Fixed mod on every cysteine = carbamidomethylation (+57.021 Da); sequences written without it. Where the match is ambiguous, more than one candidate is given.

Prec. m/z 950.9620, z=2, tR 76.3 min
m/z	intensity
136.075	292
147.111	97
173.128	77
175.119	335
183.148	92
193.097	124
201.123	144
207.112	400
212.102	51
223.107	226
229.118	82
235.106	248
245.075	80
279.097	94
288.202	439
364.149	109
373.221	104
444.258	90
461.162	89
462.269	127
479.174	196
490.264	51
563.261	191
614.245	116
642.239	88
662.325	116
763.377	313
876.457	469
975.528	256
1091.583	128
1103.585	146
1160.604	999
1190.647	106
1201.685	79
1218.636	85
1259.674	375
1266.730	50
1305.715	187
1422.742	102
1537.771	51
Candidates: {"SFEDYVGQVLTVCDLR": 0.99}
Modified residues: only the fixed ones
Elemental formula: C83H129N21O28S
Monoisotopic mass: 1899.9037 Da
Precursor error: +3.0 ppm
Backbone bonds with an ion: 13 of 15
From protein: SET domain-containing protein (PHATRDRAFT_42606, B7FNW8)
Protein positions: 543-558
Taxon: Phaeodactylum tricornutum
Peak labels:
* 175.12 = y1
* 288.20 = y2
* 563.26 = y4
* 662.33 = y5
* 763.38 = y6
* 876.46 = y7
* 975.53 = y8
* 1103.59 = y9
* 1160.60 = y10
* 1259.67 = y11
* 1422.74 = y12
* 1537.77 = y13
* 235.11 = b2
* 364.15 = b3
* 479.17 = b4
* 642.24 = b5
* 461.16 = b4-H2O
* 207.11 = a2
* 614.25 = a5
* 173.13 = int(TV-CO)
* 201.12 = int(TV)
* 229.12 = int(DL)
* 245.08 = int(ED)
* 279.10 = int(DY)
* 136.08 = immonium Y

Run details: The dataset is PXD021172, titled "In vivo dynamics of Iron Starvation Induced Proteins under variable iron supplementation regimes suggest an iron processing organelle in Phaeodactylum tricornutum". The sample was prepared from Phaeodactylum tricornutum. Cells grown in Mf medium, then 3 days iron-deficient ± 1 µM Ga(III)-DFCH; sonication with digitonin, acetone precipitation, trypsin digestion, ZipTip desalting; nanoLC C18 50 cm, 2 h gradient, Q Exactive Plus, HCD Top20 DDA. Experimental condition: material: cells. Peptides were generated by digestion with trypsin. Instrument used: Q Exactive Plus.